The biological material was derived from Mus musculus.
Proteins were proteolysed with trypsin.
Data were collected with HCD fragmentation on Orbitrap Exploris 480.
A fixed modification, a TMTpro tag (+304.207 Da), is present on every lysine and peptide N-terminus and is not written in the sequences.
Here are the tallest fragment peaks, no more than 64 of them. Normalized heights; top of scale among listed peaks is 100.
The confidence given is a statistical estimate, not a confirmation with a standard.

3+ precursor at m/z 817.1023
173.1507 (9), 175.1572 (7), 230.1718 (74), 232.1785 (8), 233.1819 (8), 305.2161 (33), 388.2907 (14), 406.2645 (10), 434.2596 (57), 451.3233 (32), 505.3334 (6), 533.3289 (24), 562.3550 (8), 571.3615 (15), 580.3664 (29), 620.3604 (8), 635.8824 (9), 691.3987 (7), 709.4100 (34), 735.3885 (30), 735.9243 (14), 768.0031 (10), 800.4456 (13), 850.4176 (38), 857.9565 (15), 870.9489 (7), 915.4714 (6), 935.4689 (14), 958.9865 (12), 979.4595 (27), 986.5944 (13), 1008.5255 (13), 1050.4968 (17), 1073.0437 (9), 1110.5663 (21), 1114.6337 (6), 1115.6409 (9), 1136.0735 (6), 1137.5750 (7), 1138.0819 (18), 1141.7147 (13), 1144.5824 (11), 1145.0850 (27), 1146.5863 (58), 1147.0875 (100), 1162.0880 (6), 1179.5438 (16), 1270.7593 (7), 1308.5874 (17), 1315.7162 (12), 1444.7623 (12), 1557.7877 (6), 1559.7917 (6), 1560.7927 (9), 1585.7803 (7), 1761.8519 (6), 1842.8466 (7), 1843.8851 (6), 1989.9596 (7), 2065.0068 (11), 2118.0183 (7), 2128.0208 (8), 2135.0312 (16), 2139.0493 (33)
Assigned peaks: 451.3233 (y1 +K) | 580.3664 (y2 +E) | 709.4100 (y3 +E) | 1141.7147 (y4 +K) | 571.3615 (y4++) | 1270.7593 (y5 +E) | 635.8824 (y5++) | 735.9243 (y7++ +AE) | 800.4456 (y8++ +E) | 857.9565 (y9++ +D) | 915.4714 (y10++ +D) | 958.9865 (y11++ +S) | 1008.5255 (y12++ +V) | 434.2596 (b1 +E) | 533.3289 (b2 +V) | 620.3604 (b3 +S) | 735.3885 (b4 +D) | 850.4176 (b5 +D) | 979.4595 (b6 +E) | 1050.4968 (b7 +A) | 1179.5438 (b8 +E) | 1308.5874 (b9 +E) | 870.9489 (b10++ +K) | 935.4689 (b11++ +E) | 562.3550 (y2-H2O) | 691.3987 (y3-H2O) | 406.2645 (a1) | 505.3334 (a2) | 305.2161 (whole tag)
Putative peptide: EVSDDEAEEKEEK, 0.99
PTMs: only the fixed ones | Chemical formula: C85[13C]21H172N18[15N]6O40 | Mass error: +6.6 ppm | Bond coverage: 12 of 12 | From protein: Heat shock protein HSP 90-alpha (Hsp90aa1, P07901) | Measured neutral mass: 2448.285 Da | Order not fixed by the main ion series: none